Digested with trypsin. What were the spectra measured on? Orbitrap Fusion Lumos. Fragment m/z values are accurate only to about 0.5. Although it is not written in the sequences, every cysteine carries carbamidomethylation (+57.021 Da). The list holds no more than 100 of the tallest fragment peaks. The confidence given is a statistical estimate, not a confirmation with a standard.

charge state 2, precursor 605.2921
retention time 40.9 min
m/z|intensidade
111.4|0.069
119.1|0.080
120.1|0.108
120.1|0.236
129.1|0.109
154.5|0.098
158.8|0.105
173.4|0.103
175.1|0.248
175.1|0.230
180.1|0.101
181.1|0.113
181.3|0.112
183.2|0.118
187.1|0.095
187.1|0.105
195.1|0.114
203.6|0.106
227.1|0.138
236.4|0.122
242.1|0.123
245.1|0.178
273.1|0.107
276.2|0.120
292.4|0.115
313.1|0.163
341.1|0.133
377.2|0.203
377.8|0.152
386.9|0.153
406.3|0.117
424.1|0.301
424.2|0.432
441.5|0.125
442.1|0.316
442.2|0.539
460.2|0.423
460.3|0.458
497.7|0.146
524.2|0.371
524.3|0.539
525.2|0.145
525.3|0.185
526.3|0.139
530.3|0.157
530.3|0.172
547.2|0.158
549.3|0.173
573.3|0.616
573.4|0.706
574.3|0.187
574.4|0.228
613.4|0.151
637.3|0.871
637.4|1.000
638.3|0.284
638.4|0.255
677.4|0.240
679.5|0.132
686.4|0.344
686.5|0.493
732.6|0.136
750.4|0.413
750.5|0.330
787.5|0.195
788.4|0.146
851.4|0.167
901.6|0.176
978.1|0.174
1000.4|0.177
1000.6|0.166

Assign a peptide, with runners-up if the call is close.
EDNTLIM[Oxidation]TTR 0.99

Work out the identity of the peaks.
mz,ion
175.1,y1 +R
276.2,y2 +T
377.2,y3 +T
524.3,y4 +M[Oxidation]
637.4,y5 +I
750.4,y6 +L
851.4,y7 +T
245.1,b2 +ED
460.3,b4 +NT
573.4,b5 +L
686.5,b6 +I
227.1,b2-H2O
341.1,b3-H2O
442.2,b4-H2O
525.2,y4 M+1
574.3,b5 M+1
638.3,y5 M+1

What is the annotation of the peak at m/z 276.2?
m/z 276.2 represents y2, namely the last 2 residues (TR), charge 1+.

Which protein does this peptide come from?
BBSome complex member BBS1 (BBS1, Q8NFJ9), residues 384 to 393.